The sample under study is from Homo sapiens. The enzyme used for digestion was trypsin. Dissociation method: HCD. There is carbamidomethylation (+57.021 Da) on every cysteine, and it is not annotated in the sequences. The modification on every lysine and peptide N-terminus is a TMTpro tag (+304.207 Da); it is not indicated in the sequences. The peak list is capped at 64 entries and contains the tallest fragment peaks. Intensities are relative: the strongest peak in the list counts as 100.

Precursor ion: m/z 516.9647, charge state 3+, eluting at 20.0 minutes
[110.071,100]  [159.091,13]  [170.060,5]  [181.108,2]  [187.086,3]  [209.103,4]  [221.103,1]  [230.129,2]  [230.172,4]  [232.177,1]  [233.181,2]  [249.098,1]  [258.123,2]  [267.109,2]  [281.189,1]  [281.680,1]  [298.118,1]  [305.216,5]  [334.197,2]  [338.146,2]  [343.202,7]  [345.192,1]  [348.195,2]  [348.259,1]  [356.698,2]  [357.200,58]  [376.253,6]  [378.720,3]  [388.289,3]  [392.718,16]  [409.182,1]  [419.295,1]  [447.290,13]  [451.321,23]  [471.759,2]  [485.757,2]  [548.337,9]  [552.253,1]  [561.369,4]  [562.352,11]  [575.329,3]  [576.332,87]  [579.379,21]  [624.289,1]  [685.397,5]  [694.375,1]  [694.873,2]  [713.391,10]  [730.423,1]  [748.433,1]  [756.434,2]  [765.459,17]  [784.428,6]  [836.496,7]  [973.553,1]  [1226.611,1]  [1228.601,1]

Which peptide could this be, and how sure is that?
{"AAEHAWQK": "very high, 99%"}

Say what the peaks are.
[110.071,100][immonium H]  [159.091,13][immonium W]  [170.060,5][unknown]  [181.108,2][HA-CO internal]  [187.086,3][unknown]  [209.103,4][HA internal]  [221.103,1][unknown]  [230.129,2][AW-CO internal]  [230.172,4][unknown]  [232.177,1][unknown]  [233.181,2][unknown]  [249.098,1][EH-H2O internal]  [258.123,2][AW internal]  [267.109,2][EH internal]  [281.189,1][unknown]  [281.680,1][y2-NH3++]  [298.118,1][unknown]  [305.216,5][tag ion]  [334.197,2][unknown]  [338.146,2][AEH internal]  [343.202,7][unknown]  [345.192,1][unknown]  [348.195,2][b4-H2O++]  [348.259,1][a1+]  [356.698,2][unknown]  [357.200,58][b4++]  [376.253,6][b1+]  [378.720,3][unknown]  [388.289,3][unknown]  [392.718,16][b5++]  [409.182,1][AEHA internal]  [419.295,1][a2+]  [447.290,13][b2+]  [451.321,23][y1+]  [471.759,2][unknown]  [485.757,2][b6++]  [548.337,9][a3+]  [552.253,1][unknown]  [561.369,4][y2-H2O+]  [562.352,11][y2-NH3+]  [575.329,3][unknown]  [576.332,87][b3+]  [579.379,21][y2+]  [624.289,1][unknown]  [685.397,5][a4+]  [694.375,1][unknown]  [694.873,2][unknown]  [713.391,10][b4+]  [730.423,1][unknown]  [748.433,1][y3-NH3+]  [756.434,2][a5+]  [765.459,17][y3+]  [784.428,6][b5+]  [836.496,7][y4+]  [973.553,1][y5+]  [1226.611,1][unknown]  [1228.601,1][unknown]